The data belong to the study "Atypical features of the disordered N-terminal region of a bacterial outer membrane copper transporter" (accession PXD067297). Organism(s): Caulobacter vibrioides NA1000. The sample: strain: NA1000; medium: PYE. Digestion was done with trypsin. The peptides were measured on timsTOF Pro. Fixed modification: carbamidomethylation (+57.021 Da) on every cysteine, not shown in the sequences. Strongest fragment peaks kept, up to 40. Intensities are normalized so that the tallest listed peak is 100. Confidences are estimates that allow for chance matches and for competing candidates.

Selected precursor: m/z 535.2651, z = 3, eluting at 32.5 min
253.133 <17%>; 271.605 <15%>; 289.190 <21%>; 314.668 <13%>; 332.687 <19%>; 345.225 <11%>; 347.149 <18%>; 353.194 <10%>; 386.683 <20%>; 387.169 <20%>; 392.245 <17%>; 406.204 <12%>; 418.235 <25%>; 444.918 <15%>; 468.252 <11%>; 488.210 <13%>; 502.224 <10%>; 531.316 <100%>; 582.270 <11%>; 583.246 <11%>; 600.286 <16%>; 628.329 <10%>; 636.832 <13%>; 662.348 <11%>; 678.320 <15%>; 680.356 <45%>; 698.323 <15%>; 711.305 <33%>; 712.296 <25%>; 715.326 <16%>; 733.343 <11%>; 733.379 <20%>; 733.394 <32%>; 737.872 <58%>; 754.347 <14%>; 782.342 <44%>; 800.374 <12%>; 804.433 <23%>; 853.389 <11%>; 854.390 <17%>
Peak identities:
289.19 → y3
418.24 → y4
531.32 → y5
662.35 → y6
733.39 → y7
804.43 → y8
680.36 → y13^2
737.87 → y14^2
583.25 → b5-H2O
711.31 → b6-H2O
712.30 → b6-NH3
782.34 → b7-H2O
853.39 → b8-H2O
Candidate: EDAERQAAAMLEAAK
Certainty: 99%
Mods: none | Elemental formula: C65H110N20O25S | Theoretical neutral mass: 1602.7672 Da | Precursor mass error: +3.9 ppm | Explained intensity: 53% | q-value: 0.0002 | Source protein: ATP synthase subunit b (atpF, Q9AB66) | Position in protein: 74-88 | Protein's organism: Caulobacter vibrioides | Measured neutral mass: 1602.773 Da | Order taken from the database: A3-A7, A13-K15